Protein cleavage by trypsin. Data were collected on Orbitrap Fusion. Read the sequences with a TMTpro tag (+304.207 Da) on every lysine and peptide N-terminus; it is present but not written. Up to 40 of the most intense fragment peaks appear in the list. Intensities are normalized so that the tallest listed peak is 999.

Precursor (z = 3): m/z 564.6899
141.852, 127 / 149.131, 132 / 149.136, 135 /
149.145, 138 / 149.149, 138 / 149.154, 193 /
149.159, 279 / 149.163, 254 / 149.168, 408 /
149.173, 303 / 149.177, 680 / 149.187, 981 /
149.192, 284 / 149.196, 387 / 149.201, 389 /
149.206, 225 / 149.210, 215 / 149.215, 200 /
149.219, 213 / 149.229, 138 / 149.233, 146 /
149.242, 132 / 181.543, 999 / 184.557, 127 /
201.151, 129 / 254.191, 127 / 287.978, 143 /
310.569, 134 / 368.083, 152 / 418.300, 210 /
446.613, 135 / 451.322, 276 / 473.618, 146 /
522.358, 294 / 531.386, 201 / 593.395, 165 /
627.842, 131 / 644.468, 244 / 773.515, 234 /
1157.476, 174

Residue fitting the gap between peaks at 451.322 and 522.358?
gap=71.036; residue=alanine (A); residue mass=71.037

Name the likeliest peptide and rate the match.
  LLLEPTQAAK (99%)

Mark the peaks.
{"b1": 418.30, "y1": 451.32, "y2": 522.36, "b2": 531.39, "y3": 593.40, "b3": 644.47, "b4": 773.52}

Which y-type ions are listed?
y1, y2 and y3.

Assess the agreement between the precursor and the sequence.
Computed m/z 564.6899, giving 0.0 ppm error.

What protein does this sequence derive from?
Midasin (Mdn1, A2ANY6), residues 5326 to 5335.